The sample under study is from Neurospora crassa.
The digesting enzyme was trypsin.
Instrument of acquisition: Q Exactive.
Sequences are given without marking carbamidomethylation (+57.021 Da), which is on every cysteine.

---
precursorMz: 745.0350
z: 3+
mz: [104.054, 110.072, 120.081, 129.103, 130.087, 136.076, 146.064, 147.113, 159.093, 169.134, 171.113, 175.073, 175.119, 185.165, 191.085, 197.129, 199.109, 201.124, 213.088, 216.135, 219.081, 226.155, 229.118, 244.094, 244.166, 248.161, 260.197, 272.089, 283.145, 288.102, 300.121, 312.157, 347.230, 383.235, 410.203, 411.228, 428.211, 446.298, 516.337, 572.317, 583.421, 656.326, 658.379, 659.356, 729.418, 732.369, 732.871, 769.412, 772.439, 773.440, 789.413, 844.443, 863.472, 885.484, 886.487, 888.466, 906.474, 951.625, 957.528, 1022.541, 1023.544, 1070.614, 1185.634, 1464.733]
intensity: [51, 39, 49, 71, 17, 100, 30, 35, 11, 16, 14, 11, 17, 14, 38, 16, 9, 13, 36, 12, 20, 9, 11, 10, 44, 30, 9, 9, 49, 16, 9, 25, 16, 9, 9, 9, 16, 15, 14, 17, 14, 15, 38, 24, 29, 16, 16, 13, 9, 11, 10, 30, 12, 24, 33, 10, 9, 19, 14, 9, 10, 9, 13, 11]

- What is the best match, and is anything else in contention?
  MSSSDPDSKIDLLDAPDVVTK (99%)

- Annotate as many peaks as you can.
  129.10	y1-H2O
104.05	Imm-M
658.38	y6
191.09	a2
147.11	y1
844.44	y8
248.16	y2
729.42	y7
312.16	int(PDV)
219.08	b2
130.09	y1-NH3
347.23	y3
288.10	b3-H2O
656.33	int(PDSKID)
446.30	y4
957.53	y9
1185.63	y11
863.47	y16++
411.23	int(PDVV)
300.12	int(SDP)
1070.61	y10